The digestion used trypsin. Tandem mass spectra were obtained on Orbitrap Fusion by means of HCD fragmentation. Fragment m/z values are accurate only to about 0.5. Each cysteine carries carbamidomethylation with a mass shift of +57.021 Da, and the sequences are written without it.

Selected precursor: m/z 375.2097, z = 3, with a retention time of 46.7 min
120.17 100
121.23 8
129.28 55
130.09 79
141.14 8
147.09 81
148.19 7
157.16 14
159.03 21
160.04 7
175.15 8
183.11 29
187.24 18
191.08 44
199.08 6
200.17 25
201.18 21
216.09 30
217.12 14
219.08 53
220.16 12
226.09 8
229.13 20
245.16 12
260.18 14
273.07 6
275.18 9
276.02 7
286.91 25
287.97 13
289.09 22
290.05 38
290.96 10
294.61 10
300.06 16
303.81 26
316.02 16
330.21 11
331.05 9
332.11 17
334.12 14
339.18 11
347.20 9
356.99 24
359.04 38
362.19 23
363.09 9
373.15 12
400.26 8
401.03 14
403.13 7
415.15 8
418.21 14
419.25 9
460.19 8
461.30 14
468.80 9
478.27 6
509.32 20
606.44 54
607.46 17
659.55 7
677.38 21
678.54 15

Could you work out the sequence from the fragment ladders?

Neutral precursor mass: 1122.607 Da, from m/z 375.2097 at charge 3+.

The y ions, taken from the C-terminus, build up from water plus a proton (19.018):
y1 147.09: +128.07 = K/Q
y2 275.18: +128.09 = K/Q
y3 362.19: +87.01 = S
y4 509.32: +147.13 = F
y5 606.44: +97.12 = P
y6 677.38: +70.94 = A
From the last y ion to the whole peptide (MH+): 446.23 = a gap of unknown composition

Starting from a proton (1.007), the b series reads from the N-terminus:
b2 229.13: +228.12 = a gap, perhaps D + L/I, or E + V, or M + P, or N + N
b3 300.06: +70.93 = A

b 300.06 plus y 677.38 differs from the neutral mass plus two protons by 147.18 = F

Reading, N- to C-terminus: <gap 228.12>AFAPFS(K/Q)(K/Q) (unresolved stretches are given as masses).

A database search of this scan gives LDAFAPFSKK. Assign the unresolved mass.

- LD: calculated 228.111, observed 228.12
Peptide mass: 1122.607 Da (calculated).

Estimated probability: 99%
Peak assignments:
- immonium F, 120.17
- y(1)-NH3, 130.09
- y(1), 147.09
- b(2), 229.13
- y(2), 275.18
- b(3), 300.06
- y(5)²⁺, 303.81
- y(6)²⁺, 339.18
- y(3), 362.19
- y(4), 509.32
- y(5), 606.44
- y(5) iso1, 607.46
- y(6), 677.38